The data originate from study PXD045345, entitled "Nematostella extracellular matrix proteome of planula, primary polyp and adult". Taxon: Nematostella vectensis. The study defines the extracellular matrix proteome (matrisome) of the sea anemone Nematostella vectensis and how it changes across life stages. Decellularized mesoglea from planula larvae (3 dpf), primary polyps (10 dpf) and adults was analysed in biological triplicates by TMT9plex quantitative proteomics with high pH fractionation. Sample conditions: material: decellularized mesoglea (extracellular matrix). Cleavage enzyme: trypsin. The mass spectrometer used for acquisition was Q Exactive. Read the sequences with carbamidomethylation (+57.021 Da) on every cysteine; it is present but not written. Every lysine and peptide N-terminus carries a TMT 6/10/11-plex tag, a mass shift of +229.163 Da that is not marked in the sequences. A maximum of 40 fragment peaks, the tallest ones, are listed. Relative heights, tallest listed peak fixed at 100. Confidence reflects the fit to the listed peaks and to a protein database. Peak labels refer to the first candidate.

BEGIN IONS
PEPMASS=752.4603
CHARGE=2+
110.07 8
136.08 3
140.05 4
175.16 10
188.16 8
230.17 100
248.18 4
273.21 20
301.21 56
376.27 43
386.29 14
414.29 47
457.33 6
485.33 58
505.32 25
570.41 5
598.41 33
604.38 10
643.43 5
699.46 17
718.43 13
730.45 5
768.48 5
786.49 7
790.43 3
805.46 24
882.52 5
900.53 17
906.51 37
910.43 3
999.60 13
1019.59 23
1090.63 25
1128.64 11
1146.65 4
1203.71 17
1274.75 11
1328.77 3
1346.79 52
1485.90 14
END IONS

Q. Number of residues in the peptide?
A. Its length is 10 residues.

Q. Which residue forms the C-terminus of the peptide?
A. Lysine (K).

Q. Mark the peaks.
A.
y1 376.27
y2 505.32
y3 604.38
y4 718.43
y5 805.46
y6 906.51
y7 1019.59
y8 1090.63
y9 1203.71
b1 301.21
b2 414.29
b3 485.33
b4 598.41
b5 699.46
b6 786.49
b7 900.53
b8 999.60
b9 1128.64
b6-H2O 768.48
b7-H2O 882.52
a1 273.21
a2 386.29
a3 457.33
a4 570.41
tag ion 230.17

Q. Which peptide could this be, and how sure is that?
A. ALALTSNVEK - high, 99%

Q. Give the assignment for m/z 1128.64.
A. m/z 1128.64 = b9; the first 9 residues (ALALTSNVE), charge 1+.

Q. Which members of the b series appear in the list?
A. b1, b2, b3, b4, b5, b6, b7, b8 and b9.

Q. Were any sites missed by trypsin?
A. There are none.